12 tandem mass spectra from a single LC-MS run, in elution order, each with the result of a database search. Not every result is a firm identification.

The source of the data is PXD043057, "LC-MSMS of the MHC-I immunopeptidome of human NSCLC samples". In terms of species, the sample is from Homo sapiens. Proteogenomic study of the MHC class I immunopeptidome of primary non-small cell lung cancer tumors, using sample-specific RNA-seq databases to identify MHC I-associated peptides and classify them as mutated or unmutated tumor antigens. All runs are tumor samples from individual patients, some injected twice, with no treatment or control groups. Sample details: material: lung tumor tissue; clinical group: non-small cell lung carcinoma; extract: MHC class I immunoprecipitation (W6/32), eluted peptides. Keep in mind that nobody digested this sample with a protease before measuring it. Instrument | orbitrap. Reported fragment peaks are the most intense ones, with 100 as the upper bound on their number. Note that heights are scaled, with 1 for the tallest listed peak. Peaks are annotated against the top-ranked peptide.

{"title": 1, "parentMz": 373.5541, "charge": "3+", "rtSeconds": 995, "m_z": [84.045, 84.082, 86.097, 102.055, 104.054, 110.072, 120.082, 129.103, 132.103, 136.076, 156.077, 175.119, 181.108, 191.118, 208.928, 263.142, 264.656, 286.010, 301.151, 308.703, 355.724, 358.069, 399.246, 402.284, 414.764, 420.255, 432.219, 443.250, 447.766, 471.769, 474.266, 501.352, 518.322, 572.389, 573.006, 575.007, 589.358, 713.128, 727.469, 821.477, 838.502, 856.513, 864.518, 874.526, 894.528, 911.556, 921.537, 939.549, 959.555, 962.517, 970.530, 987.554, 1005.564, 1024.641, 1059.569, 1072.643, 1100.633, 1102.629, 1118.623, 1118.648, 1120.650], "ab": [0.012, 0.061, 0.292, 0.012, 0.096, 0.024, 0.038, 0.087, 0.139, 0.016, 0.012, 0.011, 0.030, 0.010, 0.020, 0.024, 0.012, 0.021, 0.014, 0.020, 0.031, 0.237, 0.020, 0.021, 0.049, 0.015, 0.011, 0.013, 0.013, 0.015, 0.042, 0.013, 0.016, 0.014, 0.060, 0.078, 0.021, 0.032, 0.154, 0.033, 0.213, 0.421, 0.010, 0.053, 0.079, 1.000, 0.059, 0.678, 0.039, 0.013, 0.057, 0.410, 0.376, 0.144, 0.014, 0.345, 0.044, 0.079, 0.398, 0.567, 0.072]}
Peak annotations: {"immonium E-H2O": 84.045, "immonium K-NH3": 84.082, "immonium L/I": 86.097, "immonium E": 102.055, "immonium M": 104.054, "y1": 132.103, "y2": 263.142, "b6-NH3^2": 355.724, "b6": 727.469, "b7-H2O": 838.502, "b7": 856.513, "a8": 959.555, "b8-NH3": 970.530, "b8": 987.554, "prec": 1118.648}
Putative IDs:
1) RRKTGKEML, probability 90%

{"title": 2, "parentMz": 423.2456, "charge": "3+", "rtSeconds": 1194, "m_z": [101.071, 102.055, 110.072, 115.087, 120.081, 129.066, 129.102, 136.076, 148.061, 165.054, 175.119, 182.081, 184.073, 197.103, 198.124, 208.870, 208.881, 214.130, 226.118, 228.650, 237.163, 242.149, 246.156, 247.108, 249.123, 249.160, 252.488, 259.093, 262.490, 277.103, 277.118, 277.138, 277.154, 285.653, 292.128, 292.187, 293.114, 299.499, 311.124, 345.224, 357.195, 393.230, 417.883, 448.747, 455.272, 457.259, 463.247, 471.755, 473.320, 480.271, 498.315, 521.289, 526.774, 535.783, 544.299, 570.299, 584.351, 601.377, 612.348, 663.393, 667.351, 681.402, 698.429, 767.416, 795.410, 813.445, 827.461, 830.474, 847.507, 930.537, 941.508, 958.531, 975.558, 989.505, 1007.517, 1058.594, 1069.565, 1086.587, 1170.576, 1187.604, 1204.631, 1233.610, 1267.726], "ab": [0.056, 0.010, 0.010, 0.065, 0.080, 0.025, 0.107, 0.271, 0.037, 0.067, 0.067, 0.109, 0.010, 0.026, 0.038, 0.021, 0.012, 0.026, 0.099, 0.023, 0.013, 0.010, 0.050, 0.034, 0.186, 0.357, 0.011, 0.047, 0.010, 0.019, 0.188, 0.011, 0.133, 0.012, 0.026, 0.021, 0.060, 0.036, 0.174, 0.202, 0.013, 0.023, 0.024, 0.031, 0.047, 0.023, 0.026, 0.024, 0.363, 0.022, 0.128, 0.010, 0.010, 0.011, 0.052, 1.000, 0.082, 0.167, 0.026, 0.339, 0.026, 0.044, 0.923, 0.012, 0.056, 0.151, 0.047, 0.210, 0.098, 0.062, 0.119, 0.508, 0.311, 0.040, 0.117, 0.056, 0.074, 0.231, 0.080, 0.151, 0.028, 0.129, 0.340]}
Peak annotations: {"immonium Q": 101.071, "y1": 175.119, "b2-NH3": 197.103, "b2": 214.130, "y4-NH3^2": 228.650, "y4^2": 237.163, "y2": 246.156, "b5-NH3^2": 277.138, "b5^2": 285.653, "y3": 345.224, "b4": 455.272, "y4": 473.320, "b5": 570.299, "y5-NH3": 584.351, "y5": 601.377, "b6": 667.351, "y6-NH3": 681.402, "y6": 698.429, "a7": 767.416, "b7": 795.410, "y8": 941.508, "prec": 1267.726}
Putative IDs:
1) GRLQDPQKVAR, probability 99%

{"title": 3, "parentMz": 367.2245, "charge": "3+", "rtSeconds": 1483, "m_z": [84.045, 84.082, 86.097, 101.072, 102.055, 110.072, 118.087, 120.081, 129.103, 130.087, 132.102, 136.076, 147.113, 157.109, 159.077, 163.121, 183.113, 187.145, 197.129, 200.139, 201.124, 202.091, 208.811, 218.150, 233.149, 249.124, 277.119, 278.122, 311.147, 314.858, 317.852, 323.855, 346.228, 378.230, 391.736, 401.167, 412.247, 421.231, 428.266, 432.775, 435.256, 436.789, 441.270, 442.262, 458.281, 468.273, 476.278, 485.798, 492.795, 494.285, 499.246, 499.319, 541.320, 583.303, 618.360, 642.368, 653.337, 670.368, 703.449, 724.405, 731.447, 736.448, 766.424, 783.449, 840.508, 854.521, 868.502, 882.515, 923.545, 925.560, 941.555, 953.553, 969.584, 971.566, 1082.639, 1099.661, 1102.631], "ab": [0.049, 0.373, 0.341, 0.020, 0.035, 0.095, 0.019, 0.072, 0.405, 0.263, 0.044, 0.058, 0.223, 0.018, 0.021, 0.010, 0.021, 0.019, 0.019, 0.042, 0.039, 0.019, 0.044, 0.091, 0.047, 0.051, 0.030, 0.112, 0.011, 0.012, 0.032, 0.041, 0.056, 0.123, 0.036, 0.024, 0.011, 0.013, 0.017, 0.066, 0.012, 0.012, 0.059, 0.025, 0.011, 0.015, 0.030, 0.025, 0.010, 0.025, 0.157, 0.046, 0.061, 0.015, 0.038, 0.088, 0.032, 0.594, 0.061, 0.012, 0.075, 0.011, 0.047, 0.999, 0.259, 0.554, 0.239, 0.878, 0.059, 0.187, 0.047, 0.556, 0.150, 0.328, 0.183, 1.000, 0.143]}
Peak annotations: {"immonium E-H2O": 84.045, "immonium K-NH3": 84.082, "immonium L/I": 86.097, "immonium E": 102.055, "y1-H2O": 129.103, "y1-NH3": 130.087, "y1": 147.113, "b2^2": 157.109, "y2-H2O": 200.139, "y2-NH3": 201.124, "y2": 218.150, "b8-H2O^2": 468.273, "b4": 541.320, "a5": 642.368, "b5-NH3": 653.337, "b5": 670.368, "b6-NH3": 766.424, "b6": 783.449, "a7": 854.521, "b7": 882.515, "a8": 925.560, "b8": 953.553, "prec": 1099.661}
Putative IDs:
1) RRVEELVAK, probability 99%

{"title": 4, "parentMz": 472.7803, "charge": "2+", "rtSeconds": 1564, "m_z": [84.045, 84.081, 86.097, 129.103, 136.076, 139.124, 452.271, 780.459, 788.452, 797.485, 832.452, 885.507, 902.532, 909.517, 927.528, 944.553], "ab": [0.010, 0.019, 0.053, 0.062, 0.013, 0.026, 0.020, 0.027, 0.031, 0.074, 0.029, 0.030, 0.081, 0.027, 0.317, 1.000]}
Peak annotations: {"y7": 788.452, "prec": 944.553}
Putative IDs:
1) RRGRPVGF, probability 60%
2) anything else, probability 40%

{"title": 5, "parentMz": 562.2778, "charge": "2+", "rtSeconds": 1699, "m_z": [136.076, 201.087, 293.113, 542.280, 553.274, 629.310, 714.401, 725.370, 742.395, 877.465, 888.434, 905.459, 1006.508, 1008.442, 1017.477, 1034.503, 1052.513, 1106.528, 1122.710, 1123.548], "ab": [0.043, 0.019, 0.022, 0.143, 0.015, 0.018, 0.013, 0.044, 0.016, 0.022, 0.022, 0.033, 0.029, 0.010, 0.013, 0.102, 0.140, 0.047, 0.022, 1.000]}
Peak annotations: {"immonium Y": 136.076, "y2-H2O": 201.087, "b4": 542.280, "prec-H2O^2": 553.274, "b5": 629.310, "a6": 714.401, "b6-NH3": 725.370, "b6": 742.395, "a7": 877.465, "b7-NH3": 888.434, "b7": 905.459, "a8": 1006.508, "b8-NH3": 1017.477, "b8": 1034.503, "prec": 1123.548}
Putative IDs:
1) RRNDSIYEA, probability 99%

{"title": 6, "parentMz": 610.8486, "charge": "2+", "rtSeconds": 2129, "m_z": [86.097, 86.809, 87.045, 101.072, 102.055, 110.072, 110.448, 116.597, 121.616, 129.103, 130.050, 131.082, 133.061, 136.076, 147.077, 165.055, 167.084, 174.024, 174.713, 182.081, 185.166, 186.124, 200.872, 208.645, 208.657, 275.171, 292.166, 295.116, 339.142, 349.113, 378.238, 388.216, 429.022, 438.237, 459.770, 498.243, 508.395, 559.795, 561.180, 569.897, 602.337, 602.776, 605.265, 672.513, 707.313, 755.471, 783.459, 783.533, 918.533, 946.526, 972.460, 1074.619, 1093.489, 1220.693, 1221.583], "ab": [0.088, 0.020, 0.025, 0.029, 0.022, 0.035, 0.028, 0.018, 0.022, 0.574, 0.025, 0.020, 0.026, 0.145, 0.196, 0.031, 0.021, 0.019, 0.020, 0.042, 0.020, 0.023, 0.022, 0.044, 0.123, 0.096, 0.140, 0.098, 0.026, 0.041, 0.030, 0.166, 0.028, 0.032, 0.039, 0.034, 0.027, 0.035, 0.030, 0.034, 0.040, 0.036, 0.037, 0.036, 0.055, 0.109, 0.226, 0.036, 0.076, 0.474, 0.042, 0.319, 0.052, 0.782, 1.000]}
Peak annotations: {"immonium L/I": 86.097, "immonium Q": 101.072, "y1-NH3": 130.050, "immonium Y": 136.076, "y1": 147.077, "y2": 275.171, "y3": 438.237, "prec-NH3^2": 602.337, "a6": 755.471, "b6": 783.459, "a7": 918.533, "b7": 946.526, "b8": 1074.619, "prec": 1220.693}
Putative IDs:
1) KRWQAIYKQ, probability 85%
2) anything else, probability 15%

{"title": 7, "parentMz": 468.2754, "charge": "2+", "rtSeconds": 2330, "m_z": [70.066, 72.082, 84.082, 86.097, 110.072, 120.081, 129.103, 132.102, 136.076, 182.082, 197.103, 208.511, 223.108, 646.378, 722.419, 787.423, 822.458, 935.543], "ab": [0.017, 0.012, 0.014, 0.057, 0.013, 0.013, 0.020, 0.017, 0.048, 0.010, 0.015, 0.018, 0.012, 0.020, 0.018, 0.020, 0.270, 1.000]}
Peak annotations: {"immonium L/I": 86.097, "y1": 132.102, "immonium Y": 136.076, "b2-NH3": 197.103, "b5": 646.378, "y6": 722.419, "b7-NH3": 787.423, "prec": 935.543}
Putative IDs:
1) GRYIRSAL, probability 90%

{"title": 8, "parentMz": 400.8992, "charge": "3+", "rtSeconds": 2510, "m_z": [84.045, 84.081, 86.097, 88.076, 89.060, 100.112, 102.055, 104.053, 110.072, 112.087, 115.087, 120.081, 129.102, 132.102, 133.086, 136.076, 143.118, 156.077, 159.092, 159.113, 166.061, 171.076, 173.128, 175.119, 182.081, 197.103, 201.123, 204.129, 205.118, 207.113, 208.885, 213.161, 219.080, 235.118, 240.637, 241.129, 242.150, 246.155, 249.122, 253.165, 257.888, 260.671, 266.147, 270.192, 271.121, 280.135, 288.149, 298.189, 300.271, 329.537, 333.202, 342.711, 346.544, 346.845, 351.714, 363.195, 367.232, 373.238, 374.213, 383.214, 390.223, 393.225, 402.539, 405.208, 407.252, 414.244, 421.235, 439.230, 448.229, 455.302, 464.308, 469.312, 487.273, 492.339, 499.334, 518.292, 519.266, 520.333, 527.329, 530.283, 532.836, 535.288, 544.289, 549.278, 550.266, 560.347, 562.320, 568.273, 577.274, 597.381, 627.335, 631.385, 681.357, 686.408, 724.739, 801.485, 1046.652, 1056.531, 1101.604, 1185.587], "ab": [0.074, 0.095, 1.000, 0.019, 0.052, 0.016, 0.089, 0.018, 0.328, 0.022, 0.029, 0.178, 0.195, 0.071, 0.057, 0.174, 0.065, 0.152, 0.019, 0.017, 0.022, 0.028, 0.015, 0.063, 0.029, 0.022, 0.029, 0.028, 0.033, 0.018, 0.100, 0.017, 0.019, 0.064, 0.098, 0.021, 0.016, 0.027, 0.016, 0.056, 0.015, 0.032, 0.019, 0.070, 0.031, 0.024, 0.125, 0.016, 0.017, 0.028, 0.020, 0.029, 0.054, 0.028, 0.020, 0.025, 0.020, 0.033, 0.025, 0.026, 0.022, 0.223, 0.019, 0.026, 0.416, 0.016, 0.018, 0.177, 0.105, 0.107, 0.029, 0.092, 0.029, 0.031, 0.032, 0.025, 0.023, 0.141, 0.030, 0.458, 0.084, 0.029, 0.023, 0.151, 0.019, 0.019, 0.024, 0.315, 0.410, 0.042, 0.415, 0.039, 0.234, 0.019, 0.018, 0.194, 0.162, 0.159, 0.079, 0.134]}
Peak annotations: {"immonium E-H2O": 84.045, "immonium L/I": 86.097, "immonium E": 102.055, "immonium H": 110.072, "immonium R-NH3": 112.087, "immonium Y": 136.076, "y1": 182.081, "b3^2": 204.129, "b2-NH3": 253.165, "b4^2": 260.671, "b2": 270.192, "b3-NH3": 390.223, "b3": 407.252, "y3": 439.230, "a4": 492.339, "b4": 520.333, "y4-H2O": 550.266, "y4": 568.273, "y5": 681.357}
Putative IDs:
1) IRHILETRY, probability 99%

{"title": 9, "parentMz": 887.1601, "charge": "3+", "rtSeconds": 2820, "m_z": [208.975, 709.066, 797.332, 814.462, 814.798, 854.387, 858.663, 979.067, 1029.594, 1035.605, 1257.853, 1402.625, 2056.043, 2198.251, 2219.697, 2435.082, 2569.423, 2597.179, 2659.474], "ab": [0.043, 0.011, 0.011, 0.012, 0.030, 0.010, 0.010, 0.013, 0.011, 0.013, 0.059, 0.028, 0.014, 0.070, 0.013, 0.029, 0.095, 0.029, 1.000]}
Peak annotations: {"b10": 1257.853, "y12": 1402.625, "b18": 2198.251, "prec": 2659.474}
Putative IDs:
1) KKKKKKNVKFPDEDEILEKDEA, probability 60%
2) anything else, probability 40%

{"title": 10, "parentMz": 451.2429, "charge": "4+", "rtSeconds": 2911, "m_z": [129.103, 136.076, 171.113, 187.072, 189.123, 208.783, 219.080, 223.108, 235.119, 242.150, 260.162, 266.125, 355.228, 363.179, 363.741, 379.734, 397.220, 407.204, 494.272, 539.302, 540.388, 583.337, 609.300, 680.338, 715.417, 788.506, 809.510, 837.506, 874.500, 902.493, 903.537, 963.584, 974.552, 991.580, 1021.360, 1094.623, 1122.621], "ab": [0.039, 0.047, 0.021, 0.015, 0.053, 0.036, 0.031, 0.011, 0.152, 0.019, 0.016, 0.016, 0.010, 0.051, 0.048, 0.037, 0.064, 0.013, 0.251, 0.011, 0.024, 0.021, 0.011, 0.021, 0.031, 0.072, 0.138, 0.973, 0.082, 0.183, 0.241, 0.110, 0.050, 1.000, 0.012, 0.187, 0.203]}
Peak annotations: {"int(AD)": 187.072, "int(PH)": 235.119, "y2-H2O": 242.150, "y2": 260.162, "int(HQ)": 266.125, "b6^2": 355.228, "int(PHQ)": 363.179, "y3": 397.220, "y4": 494.272, "y5": 609.300, "y6": 680.338, "a7": 809.510, "b7": 837.506, "a9": 963.584, "b9-NH3": 974.552, "b9": 991.580, "a10": 1094.623, "b10": 1122.621}
Putative IDs:
1) RRIPVSQPGMADPHQL, probability 99%

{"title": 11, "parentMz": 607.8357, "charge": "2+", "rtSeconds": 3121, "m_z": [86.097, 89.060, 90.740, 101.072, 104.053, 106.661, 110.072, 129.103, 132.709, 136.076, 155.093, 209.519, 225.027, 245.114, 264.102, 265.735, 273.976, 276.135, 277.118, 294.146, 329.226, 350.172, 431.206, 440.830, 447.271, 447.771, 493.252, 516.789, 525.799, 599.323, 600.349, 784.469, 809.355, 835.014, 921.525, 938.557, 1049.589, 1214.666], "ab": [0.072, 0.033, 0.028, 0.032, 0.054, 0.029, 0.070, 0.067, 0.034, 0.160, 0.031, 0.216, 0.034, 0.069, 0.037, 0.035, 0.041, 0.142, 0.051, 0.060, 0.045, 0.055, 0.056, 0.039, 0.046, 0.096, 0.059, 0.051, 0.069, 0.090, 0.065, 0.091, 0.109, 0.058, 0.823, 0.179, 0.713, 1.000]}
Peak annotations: {"immonium L/I": 86.097, "immonium Q": 101.072, "immonium H": 110.072, "y2-H2O": 276.135, "y2-NH3": 277.118, "y2": 294.146, "y3": 431.206, "b9-NH3^2": 516.789, "prec-NH3^2": 599.323, "b5": 600.349, "b7": 784.469, "b8": 921.525, "b9": 1049.589, "prec": 1214.666}
Putative IDs:
1) SRIKDLAHQF, probability 90%

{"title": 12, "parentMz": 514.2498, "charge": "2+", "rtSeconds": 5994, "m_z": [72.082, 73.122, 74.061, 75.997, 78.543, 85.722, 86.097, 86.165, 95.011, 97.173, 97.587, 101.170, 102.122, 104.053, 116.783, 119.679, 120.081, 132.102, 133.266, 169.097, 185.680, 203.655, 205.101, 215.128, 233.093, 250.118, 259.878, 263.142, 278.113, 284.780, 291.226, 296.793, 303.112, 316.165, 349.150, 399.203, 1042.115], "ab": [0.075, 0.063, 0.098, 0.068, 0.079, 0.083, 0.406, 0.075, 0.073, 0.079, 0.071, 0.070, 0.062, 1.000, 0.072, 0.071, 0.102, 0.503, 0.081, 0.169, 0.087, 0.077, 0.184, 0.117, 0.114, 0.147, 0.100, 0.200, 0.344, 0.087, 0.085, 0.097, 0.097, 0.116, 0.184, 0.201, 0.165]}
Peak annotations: {"immonium T": 74.061, "immonium L/I": 86.097, "immonium M": 104.053, "immonium F": 120.081, "y1": 132.102, "int(AP)": 169.097, "int(TM-CO)": 205.101, "int(TM)": 233.093, "a2": 250.118, "y2": 263.142, "b2": 278.113, "int(PAF)": 316.165, "b3": 349.150}
Putative IDs:
1) NYAPAFTML, probability 95%